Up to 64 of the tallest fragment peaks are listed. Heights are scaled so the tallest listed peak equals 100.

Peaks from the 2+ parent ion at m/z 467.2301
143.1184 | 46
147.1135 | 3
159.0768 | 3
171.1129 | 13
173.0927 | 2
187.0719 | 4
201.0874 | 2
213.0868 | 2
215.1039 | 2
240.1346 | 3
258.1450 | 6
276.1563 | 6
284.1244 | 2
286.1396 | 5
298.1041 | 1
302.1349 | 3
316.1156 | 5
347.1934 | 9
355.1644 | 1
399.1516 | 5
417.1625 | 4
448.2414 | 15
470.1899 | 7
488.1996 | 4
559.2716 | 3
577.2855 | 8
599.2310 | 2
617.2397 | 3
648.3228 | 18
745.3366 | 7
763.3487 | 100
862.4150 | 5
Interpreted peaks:
143.1184,a2
147.1135,y1
159.0768,internal-DA-CO
171.1129,b2
173.0927,internal-TA
187.0719,internal-DA
201.0874,internal-AE
215.1039,internal-VD
258.1450,a3
276.1563,y2
284.1244,internal-AET-H2O
286.1396,b3
298.1041,internal-DAE-H2O
302.1349,internal-AET
316.1156,internal-DAE
347.1934,y3
417.1625,internal-DAET
448.2414,y4
559.2716,y5-H2O
577.2855,y5
648.3228,y6
745.3366,y7-H2O
763.3487,y7
862.4150,y8
Shortlist:
1) AVDAETAEK (very high)
Calculated mass: 932.4451 Da
From protein: Immunoglobulin G-binding protein G (spg, P06654)
Location: 316-324
Protein's organism: Streptococcus sp.
Neutral mass: 932.446 Da
Stretches of unproven order: none

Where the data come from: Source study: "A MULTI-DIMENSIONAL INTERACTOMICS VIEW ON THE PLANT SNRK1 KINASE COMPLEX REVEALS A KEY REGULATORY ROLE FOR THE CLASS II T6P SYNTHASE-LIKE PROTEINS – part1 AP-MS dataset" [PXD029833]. The specimen is from Arabidopsis thaliana. GSrhino tag affinity purification on IgG magnetic beads from total protein extracts (some with DSP cross-linking or digitonin, or TAP), on-bead or in-solution Trypsin/Lys-C digestion, label-free LC-MS/MS on LTQ Orbitrap Velos or Q Exactive. For digestion, trypsin was used.